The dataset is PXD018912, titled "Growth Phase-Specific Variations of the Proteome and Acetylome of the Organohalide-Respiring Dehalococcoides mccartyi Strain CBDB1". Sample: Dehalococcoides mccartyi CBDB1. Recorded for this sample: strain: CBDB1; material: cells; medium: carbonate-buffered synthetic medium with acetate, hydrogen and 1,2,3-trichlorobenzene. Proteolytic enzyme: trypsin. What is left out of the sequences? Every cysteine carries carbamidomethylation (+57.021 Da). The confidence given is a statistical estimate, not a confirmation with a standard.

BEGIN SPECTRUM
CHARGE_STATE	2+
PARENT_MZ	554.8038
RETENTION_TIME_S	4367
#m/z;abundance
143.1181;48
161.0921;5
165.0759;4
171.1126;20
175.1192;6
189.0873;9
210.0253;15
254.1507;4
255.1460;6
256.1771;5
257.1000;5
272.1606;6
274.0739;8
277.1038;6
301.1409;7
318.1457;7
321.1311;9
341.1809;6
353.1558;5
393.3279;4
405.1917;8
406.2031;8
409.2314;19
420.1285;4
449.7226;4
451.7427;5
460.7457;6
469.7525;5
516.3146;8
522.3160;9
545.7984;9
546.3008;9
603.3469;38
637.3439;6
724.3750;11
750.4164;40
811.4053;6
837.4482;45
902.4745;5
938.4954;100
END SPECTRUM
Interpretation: AVTSFSDLLR, probability 99%
Precursor mass error: +0.6 ppm | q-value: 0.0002 | Protein: Serine protease, DegP (cbdbA1217, A0A916NVM3) | Residues: 347-356 | Taxon: Dehalococcoides mccartyi | Observed mass: 1107.593 Da | Order taken from the database: A1-V2, D7-L9
Labelled peaks: 938.50 (y8), 143.12 (a2), 837.45 (y7), 750.42 (y6), 603.35 (y5), 171.11 (b2), 546.30 (precursor-18^2 isotope), 189.09 (int TS), 545.80 (precursor-18^2), 516.31 (y4), 175.12 (y1), 341.18 (b4-18), 272.16 (b3), 460.75 (y8-18^2), 469.75 (y8^2), 161.09 (int TS-28), 254.15 (b3-18)